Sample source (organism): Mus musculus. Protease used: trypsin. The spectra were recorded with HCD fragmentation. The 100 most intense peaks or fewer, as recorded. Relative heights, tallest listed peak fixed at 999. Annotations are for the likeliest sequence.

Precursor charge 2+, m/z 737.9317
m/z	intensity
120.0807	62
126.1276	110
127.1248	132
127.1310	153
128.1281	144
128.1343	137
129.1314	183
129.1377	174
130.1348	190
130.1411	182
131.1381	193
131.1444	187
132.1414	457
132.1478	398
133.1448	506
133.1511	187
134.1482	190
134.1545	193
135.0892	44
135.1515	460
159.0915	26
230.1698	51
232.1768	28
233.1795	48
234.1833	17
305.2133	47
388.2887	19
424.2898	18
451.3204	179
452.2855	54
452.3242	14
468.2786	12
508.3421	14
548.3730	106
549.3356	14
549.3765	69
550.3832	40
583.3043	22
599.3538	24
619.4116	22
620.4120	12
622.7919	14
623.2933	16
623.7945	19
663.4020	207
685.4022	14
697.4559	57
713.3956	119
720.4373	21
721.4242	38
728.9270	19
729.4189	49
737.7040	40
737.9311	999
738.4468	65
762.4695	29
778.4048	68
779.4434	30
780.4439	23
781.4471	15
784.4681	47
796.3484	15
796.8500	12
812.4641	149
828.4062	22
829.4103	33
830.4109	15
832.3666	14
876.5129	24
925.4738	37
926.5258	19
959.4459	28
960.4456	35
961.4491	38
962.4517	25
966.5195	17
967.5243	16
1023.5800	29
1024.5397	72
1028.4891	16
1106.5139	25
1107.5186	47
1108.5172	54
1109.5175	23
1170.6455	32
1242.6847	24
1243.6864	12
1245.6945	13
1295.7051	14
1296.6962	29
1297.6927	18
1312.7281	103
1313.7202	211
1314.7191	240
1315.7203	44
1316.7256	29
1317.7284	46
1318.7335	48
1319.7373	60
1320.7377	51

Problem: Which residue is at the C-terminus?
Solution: Lysine, symbol K.

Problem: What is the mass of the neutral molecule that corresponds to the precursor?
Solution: 1473.849 Da, i.e. (m/z − 1.00728) × 2.

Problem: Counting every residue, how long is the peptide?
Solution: It contains 7 residues.

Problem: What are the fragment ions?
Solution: 451.3204 is y1 +K(tmtpro) | 663.4020 is y3 +PD | 762.4695 is y4 +V | 876.5129 is y5 +N | 1023.5800 is y6 +F | 452.2855 is b1 +(tmtpro)-F | 599.3538 is b2 +F | 713.3956 is b3 +N | 812.4641 is b4 +V | 1024.5397 is b6 +PD | 424.2898 is a1 | 685.4022 is a3 | 784.4681 is a4 | 728.9270 is parent-H2O²⁺ | 729.4189 is parent-NH3²⁺ | 737.9311 is parent²⁺ | 120.0807 is imm F | 305.2133 is intact tag | 126.1276 is reporter ion | 127.1248 is reporter ion | 127.1310 is reporter ion | 128.1281 is reporter ion | 128.1343 is reporter ion | 129.1314 is reporter ion | 129.1377 is reporter ion | 130.1348 is reporter ion | 130.1411 is reporter ion | 131.1381 is reporter ion | 131.1444 is reporter ion | 132.1414 is reporter ion | 132.1478 is reporter ion | 133.1448 is reporter ion | 133.1511 is reporter ion | 134.1482 is reporter ion | 134.1545 is reporter ion | 135.1515 is reporter ion | 452.3242 is y1 M+1

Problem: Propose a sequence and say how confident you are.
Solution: (tmtpro)-FFNVPDK(tmtpro), probability 99%

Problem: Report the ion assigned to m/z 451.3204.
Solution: m/z 451.3204, ion y1, the last residue (K), charge 1+.